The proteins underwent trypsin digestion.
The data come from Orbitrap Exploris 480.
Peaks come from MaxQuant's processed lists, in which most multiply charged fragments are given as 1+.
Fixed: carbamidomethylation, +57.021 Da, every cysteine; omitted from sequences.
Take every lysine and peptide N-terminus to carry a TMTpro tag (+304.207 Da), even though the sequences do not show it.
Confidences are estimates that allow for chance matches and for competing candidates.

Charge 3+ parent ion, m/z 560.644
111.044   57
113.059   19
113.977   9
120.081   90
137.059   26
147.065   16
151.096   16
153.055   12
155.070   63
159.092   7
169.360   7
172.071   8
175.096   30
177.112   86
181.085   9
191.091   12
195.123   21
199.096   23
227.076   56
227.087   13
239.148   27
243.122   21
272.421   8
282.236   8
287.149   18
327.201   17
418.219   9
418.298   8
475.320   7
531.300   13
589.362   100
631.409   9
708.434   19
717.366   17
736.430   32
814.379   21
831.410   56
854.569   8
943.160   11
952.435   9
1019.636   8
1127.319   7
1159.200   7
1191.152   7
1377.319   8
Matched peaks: y_3 at 418.219 | y_4 at 531.300 | y_6 at 717.366 | y_7 at 831.410 | b_1 at 418.298 | b_2 at 475.320 | b_3 at 589.362 | b_4 at 736.430 | y_7-17 at 814.379 | a_4 at 708.434 | imm. F at 120.081 | imm. W at 159.092
Match: LGNFINGELWGR (very high)
Molecular formula: C71[13C]7H119N19[15N]2O20 | Theoretical neutral mass: 1678.9116 Da | Intensity explained: 37% | Bonds covered: 8 of 11 | Observed mass: 1678.910 Da